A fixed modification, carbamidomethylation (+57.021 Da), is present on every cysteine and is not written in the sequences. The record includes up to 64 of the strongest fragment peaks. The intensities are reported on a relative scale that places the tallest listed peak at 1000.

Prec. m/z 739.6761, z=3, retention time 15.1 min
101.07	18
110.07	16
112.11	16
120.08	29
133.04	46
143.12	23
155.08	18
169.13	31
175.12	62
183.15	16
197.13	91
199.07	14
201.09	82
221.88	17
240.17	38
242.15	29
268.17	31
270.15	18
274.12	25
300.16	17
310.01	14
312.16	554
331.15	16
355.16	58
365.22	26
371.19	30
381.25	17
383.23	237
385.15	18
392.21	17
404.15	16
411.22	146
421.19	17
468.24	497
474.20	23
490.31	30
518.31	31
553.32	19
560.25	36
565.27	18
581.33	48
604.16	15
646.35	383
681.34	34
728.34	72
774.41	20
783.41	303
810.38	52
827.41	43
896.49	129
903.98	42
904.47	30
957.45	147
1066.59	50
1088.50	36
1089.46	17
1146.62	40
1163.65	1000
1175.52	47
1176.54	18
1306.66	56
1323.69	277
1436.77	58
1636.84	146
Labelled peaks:
y1 +R	175.12
y3 +MD	421.19
y5 +FL	681.34
y6 +E	810.38
y7 +F	957.45
y8 +M	1088.50
y9 +S	1175.52
b5	560.25
b7 +PA	728.34
b8 +V	827.41
b11²⁺ +SQS	565.27
immonium Q	101.07
immonium F	120.08
immonium C(cam)	133.04
Best match: KGDCVPAVSQSMFEFLMDR (0.90)
Explained intensity: 12% | Cleavages seen: 10 of 18

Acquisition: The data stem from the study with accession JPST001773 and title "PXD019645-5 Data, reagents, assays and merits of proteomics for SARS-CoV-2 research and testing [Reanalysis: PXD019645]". Enzyme: trypsin. These spectra were measured on Orbitrap Fusion Lumos.